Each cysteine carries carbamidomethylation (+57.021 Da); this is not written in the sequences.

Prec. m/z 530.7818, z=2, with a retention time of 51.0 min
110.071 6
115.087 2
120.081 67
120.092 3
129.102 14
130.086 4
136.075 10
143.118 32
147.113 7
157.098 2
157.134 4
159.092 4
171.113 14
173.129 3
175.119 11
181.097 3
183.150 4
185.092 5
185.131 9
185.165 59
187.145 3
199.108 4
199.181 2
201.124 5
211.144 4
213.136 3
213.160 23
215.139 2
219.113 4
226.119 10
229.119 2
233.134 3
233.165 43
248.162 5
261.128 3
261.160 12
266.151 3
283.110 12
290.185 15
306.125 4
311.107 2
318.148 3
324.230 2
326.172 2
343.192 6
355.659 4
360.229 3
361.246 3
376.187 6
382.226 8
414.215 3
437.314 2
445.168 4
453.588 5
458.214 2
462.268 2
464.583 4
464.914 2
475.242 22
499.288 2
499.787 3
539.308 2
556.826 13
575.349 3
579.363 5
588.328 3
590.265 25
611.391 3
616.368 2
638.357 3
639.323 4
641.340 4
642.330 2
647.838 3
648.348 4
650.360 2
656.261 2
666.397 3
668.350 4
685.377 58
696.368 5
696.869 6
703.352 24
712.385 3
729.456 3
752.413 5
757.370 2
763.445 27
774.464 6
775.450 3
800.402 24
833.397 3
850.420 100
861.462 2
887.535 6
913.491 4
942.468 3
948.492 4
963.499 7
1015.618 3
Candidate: FLDPIWNR
Assignment confidence: high, 99%
Mods: none; Formula: C51H73N13O12; Theoretical neutral mass: 1059.5502 Da; Matched intensity: 30%; Cleavages seen: 6 of 7; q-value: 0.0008; Residues the ladder does not order: W6-N7
Fragment assignments:
  120.081 F immonium
  685.377 y5
  233.165 a2
  800.402 y6
  475.242 y3
  261.160 b2
  175.119 y1
  343.192 y5²⁺
  376.187 b3
  159.092 W immonium
  913.491 y7
  668.350 y5-NH3
  588.328 y4
  414.215 internal-IWN
  458.214 y3-NH3
  326.172 internal-LDP

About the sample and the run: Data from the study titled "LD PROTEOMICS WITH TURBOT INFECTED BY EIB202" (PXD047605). The sample under study is from Scophthalmus maximus. Conditions of this sample: material: liver lipid droplets; time: 48 hours post-injection; treatment: PBS injection (control). Digest: trypsin. Peptides were fragmented with HCD and the spectra were recorded on Q Exactive HF.